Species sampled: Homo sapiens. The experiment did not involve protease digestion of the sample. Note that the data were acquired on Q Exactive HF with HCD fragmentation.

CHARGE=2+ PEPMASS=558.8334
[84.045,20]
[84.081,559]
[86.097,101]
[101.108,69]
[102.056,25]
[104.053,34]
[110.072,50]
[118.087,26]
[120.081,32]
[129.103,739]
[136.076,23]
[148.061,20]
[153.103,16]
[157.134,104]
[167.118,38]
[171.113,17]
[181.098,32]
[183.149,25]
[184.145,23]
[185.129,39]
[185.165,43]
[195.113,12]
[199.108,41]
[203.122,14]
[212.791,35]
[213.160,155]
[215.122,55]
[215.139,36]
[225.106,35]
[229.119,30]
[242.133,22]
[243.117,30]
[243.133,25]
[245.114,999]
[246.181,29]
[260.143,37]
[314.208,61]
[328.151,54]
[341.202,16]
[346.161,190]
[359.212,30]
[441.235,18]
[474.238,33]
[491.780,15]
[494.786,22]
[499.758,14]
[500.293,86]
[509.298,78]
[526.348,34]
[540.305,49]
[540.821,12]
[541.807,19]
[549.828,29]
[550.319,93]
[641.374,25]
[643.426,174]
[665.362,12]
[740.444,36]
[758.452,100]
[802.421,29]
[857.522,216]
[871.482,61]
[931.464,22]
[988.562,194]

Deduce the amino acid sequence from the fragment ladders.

The precursor at m/z 558.8334, charge 2+, has a neutral mass of 1115.652 Da.

Here is the y series, read from the C-terminus and starting from water plus a proton (19.018):
y1 118.087: +99.069 = V
y2 246.181: +128.094 = K
y(n) 643.426: +397.245 = a gap (residues unknown)
y(n) 758.452: +115.026 = D
y(n) 857.522: +99.070 = V
y(n) 988.562: +131.040 = M
Last y ion to whole peptide (MH+): 128.10 = K

Start at 1.007 (a proton) and follow the b series from the N-terminus:
b2 260.143: +259.136 = a gap that may be K + M (this step gives no order)
b3 359.212: +99.069 = V
b4 474.238: +115.026 = D
b(n) 871.482: +397.244 = a gap (residues unknown)
MH+ - H2O - last b ion: 227.17 = a gap that may be K + V (this step gives no order)

Result: KMVD<397.244>KV, incomplete where a mass is shown.

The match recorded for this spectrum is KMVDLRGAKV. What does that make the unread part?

LRGA weighs 397.244, for the gap of 397.244.
Its calculated mass is 1115.648 Da, and the precursor gives 1115.652.

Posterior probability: 99%
Peak assignments: [(84.081, "imm K-NH3"), (86.097, "imm L/I"), (101.108, "a1"), (104.053, "imm M"), (118.087, "y1"), (242.133, "b2-H2O"), (243.117, "b2-NH3"), (246.181, "y2"), (260.143, "b2"), (341.202, "b3-H2O"), (359.212, "b3"), (474.238, "b4"), (491.780, "b9-NH3++"), (494.786, "y9++"), (500.293, "b9++"), (549.828, "precursor-H2O++"), (550.319, "precursor-NH3++"), (643.426, "y6"), (740.444, "y7-H2O"), (758.452, "y7"), (857.522, "y8"), (871.482, "b8"), (988.562, "y9")]